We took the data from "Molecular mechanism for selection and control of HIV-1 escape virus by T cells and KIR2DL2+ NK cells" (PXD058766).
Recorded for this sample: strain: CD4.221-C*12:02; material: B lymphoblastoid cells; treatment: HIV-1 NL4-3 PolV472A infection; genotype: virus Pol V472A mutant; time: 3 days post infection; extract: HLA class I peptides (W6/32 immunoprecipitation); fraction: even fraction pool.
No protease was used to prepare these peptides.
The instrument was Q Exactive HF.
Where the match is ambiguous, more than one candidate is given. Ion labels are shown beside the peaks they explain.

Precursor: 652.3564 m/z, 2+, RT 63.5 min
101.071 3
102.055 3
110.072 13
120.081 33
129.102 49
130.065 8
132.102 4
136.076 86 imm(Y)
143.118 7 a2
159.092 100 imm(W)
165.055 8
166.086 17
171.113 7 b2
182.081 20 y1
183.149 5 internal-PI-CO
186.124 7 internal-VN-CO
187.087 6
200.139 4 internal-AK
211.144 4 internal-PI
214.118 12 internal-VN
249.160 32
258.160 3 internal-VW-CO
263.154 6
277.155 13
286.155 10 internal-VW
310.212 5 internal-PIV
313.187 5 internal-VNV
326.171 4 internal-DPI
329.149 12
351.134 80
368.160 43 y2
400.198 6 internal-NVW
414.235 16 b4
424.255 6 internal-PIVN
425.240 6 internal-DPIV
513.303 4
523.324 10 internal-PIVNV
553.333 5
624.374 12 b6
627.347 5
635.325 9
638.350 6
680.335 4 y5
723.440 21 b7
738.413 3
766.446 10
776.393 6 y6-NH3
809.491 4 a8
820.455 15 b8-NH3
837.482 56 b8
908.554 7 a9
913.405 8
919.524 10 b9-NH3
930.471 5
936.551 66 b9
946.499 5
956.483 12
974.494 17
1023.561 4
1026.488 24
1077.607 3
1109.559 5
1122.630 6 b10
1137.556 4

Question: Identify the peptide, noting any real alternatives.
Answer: VAKDPIVNVWY
How sure: 99%
Next best: none
Likely interfering peptide: YLIDRDPTYF [z=2] - y1 166.09, b2 277.16, y2 329.15, y7 913.41, b8 974.49, y8 1026.49, b9 1137.56